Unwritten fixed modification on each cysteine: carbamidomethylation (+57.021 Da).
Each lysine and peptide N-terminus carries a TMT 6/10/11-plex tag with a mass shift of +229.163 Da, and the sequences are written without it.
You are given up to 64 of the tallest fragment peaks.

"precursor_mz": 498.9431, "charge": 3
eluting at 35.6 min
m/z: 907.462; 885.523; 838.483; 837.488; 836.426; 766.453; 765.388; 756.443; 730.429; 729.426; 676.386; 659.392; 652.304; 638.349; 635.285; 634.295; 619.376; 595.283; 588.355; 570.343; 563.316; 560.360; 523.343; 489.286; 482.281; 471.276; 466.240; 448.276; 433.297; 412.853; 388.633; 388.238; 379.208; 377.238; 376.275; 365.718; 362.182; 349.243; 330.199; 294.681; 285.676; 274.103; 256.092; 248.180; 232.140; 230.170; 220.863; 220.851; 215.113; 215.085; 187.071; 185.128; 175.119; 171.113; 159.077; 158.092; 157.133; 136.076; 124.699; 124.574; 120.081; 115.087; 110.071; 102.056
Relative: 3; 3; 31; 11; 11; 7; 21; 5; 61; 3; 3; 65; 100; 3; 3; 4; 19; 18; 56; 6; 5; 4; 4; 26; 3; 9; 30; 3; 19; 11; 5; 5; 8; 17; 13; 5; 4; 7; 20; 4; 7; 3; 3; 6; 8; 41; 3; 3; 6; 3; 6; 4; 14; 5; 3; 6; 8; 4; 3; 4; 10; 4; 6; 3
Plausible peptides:
  SATVAALGESFGR, 99%
Modifications: only the fixed ones | Molecular formula: C62[13C]4H108N17[15N]O21 | Calculated mass: 1493.8041 Da | Precursor mass error: +2.3 ppm | Intensity explained: 69% | Cleavages seen: 11 of 12 | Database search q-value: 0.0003 | Protein: Formate dehydrogenase-N subunit alpha (fdnG, A0ABX6NIA5) | Protein's organism: Oceanidesulfovibrio marinus | Observed mass: 1493.807 Da | Peptide ends: one end was not made by the enzyme | Order not fixed by the main ion series: S1-A2
Fragment matches:
y6	652.304
b5	659.392
b6	730.429
b4	588.355
whole tag	230.170
y4	466.240
b3	489.286
y7	765.388
y5	595.283
y1	175.119
y8	836.426
imm. F	120.081
b3-H2O	471.276
int. AL-CO	157.133
y2	232.140
y3	379.208
b4-H2O	570.343
y1-NH3	158.092
int. GE	187.071
y2-NH3	215.113
int. VA	171.113
b2	388.238
a4	560.360
y3-NH3	362.182
int. AL	185.128
y6-H2O	634.295
int. GES-H2O	256.092
int. GES	274.103
y9	907.462
imm. E	102.056
int. GE-CO	159.077

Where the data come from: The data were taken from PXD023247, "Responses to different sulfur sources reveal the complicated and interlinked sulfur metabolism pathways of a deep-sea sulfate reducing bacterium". The sample was taken from Oceanidesulfovibrio marinus. Protease for the digest: trypsin. Acquisition: HCD on Q Exactive Plus.